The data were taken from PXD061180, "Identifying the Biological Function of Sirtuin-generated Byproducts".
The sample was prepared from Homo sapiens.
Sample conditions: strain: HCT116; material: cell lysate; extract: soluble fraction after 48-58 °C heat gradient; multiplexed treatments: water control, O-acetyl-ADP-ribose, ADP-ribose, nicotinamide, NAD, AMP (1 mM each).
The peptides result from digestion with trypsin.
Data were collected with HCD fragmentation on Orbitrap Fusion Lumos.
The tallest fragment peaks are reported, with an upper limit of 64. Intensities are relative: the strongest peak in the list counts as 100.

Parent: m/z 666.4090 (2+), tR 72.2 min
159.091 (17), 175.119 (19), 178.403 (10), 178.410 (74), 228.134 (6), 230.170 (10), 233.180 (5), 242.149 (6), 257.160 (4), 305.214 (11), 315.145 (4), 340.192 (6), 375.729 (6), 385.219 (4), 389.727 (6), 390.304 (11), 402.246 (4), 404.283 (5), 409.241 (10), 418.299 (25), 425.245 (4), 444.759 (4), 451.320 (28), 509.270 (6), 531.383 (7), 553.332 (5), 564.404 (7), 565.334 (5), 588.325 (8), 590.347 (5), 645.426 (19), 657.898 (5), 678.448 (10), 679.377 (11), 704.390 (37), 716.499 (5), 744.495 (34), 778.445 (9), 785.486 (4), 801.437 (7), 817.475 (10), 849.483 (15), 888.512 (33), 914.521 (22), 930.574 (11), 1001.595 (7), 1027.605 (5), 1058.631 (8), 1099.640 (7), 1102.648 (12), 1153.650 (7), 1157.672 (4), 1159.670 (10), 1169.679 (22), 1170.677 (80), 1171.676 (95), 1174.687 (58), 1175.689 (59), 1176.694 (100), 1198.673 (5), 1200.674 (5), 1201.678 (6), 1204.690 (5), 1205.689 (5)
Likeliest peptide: (tmtpro)-LLNVWQVR
Match probability: 99%
Modifications: a TMTpro tag on the N-terminus | Share of listed intensity explained: 21% | Backbone bonds with an ion: 7 of 7 | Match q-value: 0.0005 | Taxon: Homo sapiens | Order not shown by the fragments: none
Annotated peaks:
159.091 17 immonium W
175.119 19 y1
178.403 10 n/a
178.410 74 n/a
228.134 6 n/a
230.170 10 n/a
233.180 5 n/a
242.149 6 n/a
257.160 4 y2-NH3
305.214 11 whole tag
315.145 4 n/a
340.192 6 n/a
375.729 6 n/a
385.219 4 y3-NH3
389.727 6 n/a
390.304 11 a1
402.246 4 y3
404.283 5 n/a
409.241 10 n/a
418.299 25 b1
425.245 4 n/a
444.759 4 n/a
451.320 28 n/a
509.270 6 n/a
531.383 7 b2
553.332 5 n/a
564.404 7 n/a
565.334 5 n/a
588.325 8 y4
590.347 5 n/a
645.426 19 b3
657.898 5 p-NH3^2
678.448 10 n/a
679.377 11 n/a
704.390 37 n/a
716.499 5 a4
744.495 34 b4
778.445 9 n/a
785.486 4 n/a
801.437 7 y6
817.475 10 n/a
849.483 15 n/a
888.512 33 n/a
914.521 22 y7
930.574 11 b5
1001.595 7 n/a
1027.605 5 n/a
1058.631 8 b6
1099.640 7 n/a
1102.648 12 n/a
1153.650 7 n/a
1157.672 4 n/a
1159.670 10 n/a
1169.679 22 n/a
1170.677 80 n/a
1171.676 95 n/a
1174.687 58 n/a
1175.689 59 n/a
1176.694 100 n/a
1198.673 5 n/a
1200.674 5 n/a
1201.678 6 n/a
1204.690 5 n/a
1205.689 5 n/a